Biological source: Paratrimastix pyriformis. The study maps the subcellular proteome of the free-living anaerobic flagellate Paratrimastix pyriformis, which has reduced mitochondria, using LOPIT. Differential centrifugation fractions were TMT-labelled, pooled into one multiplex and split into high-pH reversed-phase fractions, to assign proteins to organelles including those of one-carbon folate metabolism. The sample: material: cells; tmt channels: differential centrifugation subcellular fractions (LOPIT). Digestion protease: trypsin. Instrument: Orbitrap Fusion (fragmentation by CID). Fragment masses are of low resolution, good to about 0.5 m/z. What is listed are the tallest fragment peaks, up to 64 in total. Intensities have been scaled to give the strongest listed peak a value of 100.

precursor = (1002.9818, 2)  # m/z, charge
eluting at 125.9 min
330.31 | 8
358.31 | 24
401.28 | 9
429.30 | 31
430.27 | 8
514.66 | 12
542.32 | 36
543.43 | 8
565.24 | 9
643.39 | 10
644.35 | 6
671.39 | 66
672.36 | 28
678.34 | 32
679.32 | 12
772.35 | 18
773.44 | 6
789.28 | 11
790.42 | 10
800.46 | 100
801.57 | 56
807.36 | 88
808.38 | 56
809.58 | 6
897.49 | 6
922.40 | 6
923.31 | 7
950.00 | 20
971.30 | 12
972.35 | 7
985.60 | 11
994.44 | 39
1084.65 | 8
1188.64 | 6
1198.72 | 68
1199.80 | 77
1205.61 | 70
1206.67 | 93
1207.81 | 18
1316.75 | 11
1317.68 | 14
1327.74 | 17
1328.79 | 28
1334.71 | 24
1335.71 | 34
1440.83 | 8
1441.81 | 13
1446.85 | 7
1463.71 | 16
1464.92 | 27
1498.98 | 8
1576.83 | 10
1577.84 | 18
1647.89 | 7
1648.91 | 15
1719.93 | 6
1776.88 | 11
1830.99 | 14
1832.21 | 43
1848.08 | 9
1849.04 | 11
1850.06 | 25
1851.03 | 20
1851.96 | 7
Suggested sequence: (+229.16)-GAALEEPWDELGSMDR (99%)
Mods: a TMT 6/10/11-plex tag on the N-terminus | Calculated monoisotopic mass: 2003.9461 Da | Share of listed intensity explained: 58% | Bonds covered: 11 of 15 | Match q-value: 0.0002 | Neutral mass: 2003.949 Da | Stretches of unproven order: G1-A2, G12-D15
Fragment annotation:
330.31 | 8 (a2)
358.31 | 24 (b2)
401.28 | 9 (a3)
429.30 | 31 (b3)
430.27 | 8 (b3 13C)
514.66 | 12 (?)
542.32 | 36 (b4)
543.43 | 8 (b4 13C)
565.24 | 9 (y5)
643.39 | 10 (a5)
644.35 | 6 (?)
671.39 | 66 (b5)
672.36 | 28 (b5 13C)
678.34 | 32 (y6)
679.32 | 12 (y6 13C)
772.35 | 18 (?)
773.44 | 6 (?)
789.28 | 11 (?)
790.42 | 10 (?)
800.46 | 100 (b6)
801.57 | 56 (b6 13C)
807.36 | 88 (y7)
808.38 | 56 (y7 13C)
809.58 | 6 (?)
897.49 | 6 (b7)
922.40 | 6 (y8)
923.31 | 7 (?)
950.00 | 20 (?)
971.30 | 12 (?)
972.35 | 7 (?)
985.60 | 11 (?)
994.44 | 39 (precursor-H2O 2+)
1084.65 | 8 (?)
1188.64 | 6 (y10-NH3)
1198.72 | 68 (b9)
1199.80 | 77 (?)
1205.61 | 70 (y10)
1206.67 | 93 (?)
1207.81 | 18 (?)
1316.75 | 11 (?)
1317.68 | 14 (?)
1327.74 | 17 (b10)
1328.79 | 28 (?)
1334.71 | 24 (y11)
1335.71 | 34 (?)
1440.83 | 8 (b11)
1441.81 | 13 (?)
1446.85 | 7 (?)
1463.71 | 16 (y12)
1464.92 | 27 (?)
1498.98 | 8 (?)
1576.83 | 10 (y13)
1577.84 | 18 (?)
1647.89 | 7 (y14)
1648.91 | 15 (?)
1719.93 | 6 (?)
1776.88 | 11 (?)
1830.99 | 14 (b15)
1832.21 | 43 (?)
1848.08 | 9 (?)
1849.04 | 11 (?)
1850.06 | 25 (?)
1851.03 | 20 (?)
1851.96 | 7 (?)